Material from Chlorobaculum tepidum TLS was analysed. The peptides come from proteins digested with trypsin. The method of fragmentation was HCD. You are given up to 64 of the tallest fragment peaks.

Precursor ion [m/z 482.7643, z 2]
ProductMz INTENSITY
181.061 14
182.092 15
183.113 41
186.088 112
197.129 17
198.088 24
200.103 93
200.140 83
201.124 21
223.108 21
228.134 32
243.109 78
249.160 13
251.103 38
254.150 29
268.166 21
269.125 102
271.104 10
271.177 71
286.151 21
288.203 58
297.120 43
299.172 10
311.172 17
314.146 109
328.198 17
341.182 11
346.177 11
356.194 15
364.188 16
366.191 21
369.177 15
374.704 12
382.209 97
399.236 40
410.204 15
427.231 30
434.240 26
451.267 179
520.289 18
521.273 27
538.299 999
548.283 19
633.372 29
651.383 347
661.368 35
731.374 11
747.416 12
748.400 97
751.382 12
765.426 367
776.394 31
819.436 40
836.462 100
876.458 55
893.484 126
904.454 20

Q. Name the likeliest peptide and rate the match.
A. AGANISYLR
Posterior probability: 0.99

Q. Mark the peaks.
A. y4 = 538.30 | y6 = 765.43 | y5 = 651.38 | y3 = 451.27 | y8 = 893.48 | int. AN = 186.09 | b4 = 314.15 | y7 = 836.46 | y6-17 = 748.40 | b3 = 200.10 | int. NI-28 = 200.14 | int. GAN = 243.11 | y2-17 = 271.18 | y2 = 288.20 | y8-17 = 876.46 | b4-17 = 297.12 | int. IS-18 = 183.11 | y7-17 = 819.44 | a5 = 399.24 | int. SY = 251.10 | int. NI = 228.13 | b5 = 427.23 | y5-18 = 633.37 | y4-17 = 521.27 | y3-17 = 434.24 | int. IS = 201.12 | int. SY-28 = 223.11 | a4 = 286.15 | y4-18 = 520.29 | int. ISY = 364.19 | int. GANI = 356.19 | b3-18 = 182.09 | b5-17 = 410.20 | y6-17^2 = 374.70 | y6-18 = 747.42 | int. ISY-18 = 346.18 | int. ANI = 299.17

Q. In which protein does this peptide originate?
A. Glutathione S-transferase, fosfomycin resistance protein, putative (CT0249, Q8KFS3), residues 35 to 43.

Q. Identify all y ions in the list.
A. y2, y3, y4, y5, y6, y7 and y8.

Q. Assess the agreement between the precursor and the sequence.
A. The m/z calculates to 482.7642, so the error is +0.3 ppm.

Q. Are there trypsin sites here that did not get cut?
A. Missed sites: 0.